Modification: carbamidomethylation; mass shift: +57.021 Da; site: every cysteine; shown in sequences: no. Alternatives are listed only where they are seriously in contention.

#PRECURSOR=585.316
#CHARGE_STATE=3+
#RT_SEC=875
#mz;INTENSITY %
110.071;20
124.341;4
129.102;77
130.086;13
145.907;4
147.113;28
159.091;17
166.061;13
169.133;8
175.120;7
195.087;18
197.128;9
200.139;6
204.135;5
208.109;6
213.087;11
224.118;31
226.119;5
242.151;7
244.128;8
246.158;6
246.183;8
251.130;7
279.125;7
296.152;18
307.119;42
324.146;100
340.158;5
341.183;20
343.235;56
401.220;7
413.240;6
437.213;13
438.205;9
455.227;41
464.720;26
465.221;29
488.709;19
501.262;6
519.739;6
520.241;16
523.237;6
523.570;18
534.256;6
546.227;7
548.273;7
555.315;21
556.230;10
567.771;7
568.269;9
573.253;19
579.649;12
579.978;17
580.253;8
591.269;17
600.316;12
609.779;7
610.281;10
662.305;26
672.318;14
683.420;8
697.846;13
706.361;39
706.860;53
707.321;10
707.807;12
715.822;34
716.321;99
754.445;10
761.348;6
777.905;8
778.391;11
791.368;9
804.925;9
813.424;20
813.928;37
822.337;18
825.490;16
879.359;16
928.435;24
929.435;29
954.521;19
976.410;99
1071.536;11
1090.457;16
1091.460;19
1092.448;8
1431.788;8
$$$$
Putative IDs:
1. KAEEDVKEAAKPDPVK [99%]
Theoretical neutral mass: 1752.9258 Da
Intensity explained: 34%
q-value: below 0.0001
From protein: Uncharacterized protein (TGME49_248740, S8G0I2)
Species: Toxoplasma gondii
Neutral mass: 1752.926 Da
Stretches of unproven order: E3-D5, P12-D13
Peak assignments:
147.113  y1
246.183  y2
343.235  y3
555.315  y5
683.420  y6
754.445  y7
825.490  y8
413.240  y8²⁺
954.521  y9
777.905  y14²⁺
813.424  y15²⁺
200.139  b2
573.253  b5
672.318  b6
1071.536  b10
600.316  b11²⁺
706.361  b13²⁺
129.102  y1-H2O
130.086  y1-NH3
556.230  b5-NH3
697.846  b13-NH3²⁺
579.649  p-NH3³⁺
341.183  internal KPD
579.978  p-NH3³⁺+i
706.860  b13²⁺+i
813.928  y15²⁺+i
Looks chimeric with: WHPDKNPGCAGCQAR (3+), giving y1 175.120, y2 246.158, b2 324.146, y5 591.269, y6 662.305, y7 822.337, y8 879.359, y9 976.410, y10 1090.457

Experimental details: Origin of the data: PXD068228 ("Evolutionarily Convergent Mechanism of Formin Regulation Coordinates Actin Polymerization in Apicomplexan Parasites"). This one is from Toxoplasma gondii ME49. Proteins were subjected to digestion with trypsin. Instrument of acquisition: Orbitrap Eclipse.